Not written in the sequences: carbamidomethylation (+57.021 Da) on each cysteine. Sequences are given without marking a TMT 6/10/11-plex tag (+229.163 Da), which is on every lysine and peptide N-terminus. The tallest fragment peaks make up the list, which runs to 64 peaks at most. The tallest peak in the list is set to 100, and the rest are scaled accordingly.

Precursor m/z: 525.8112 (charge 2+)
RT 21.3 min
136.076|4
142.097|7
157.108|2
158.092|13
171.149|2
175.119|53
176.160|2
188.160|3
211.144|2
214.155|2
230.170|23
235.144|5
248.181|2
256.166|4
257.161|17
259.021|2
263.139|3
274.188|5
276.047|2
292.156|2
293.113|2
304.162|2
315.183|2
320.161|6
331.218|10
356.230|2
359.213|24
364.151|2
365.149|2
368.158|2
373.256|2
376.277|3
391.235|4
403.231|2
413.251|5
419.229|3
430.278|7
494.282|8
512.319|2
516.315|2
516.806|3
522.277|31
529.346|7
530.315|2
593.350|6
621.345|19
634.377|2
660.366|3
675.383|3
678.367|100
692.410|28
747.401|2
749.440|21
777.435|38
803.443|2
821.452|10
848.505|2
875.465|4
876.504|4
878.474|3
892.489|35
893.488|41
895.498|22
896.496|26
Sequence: EYVGVVR (almost certain, 99%)
Mods: only the fixed ones | Calculated mass: 1049.6072 Da | Matched intensity: 70% | Cleavages seen: 6 of 6 | Taxon: Rattus norvegicus
Labelled peaks:
mz,ion
136.08,imm. Y
157.11,y1-H2O
158.09,y1-NH3
175.12,y1
230.17,intact tag
235.14,internal YV-CO
256.17,internal VGV
257.16,y2-NH3
263.14,internal YV
274.19,y2
320.16,internal YVG
331.22,a1
356.23,y3-NH3
359.21,b1
373.26,y3
413.25,y4-NH3
419.23,internal YVGV
430.28,y4
494.28,a2
512.32,y5-NH3
516.81,p-H2O(2+)
522.28,b2
529.35,y5
593.35,a3
621.35,b3
675.38,y6-NH3
678.37,b4
692.41,y6
749.44,a5
777.44,b5
848.51,a6
876.50,b6

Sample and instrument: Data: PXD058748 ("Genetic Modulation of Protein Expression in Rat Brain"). Sample species: Rattus norvegicus. Sample details: material: whole brain. The protease here was trypsin. Precursors were fragmented using HCD; instrument: Orbitrap Fusion.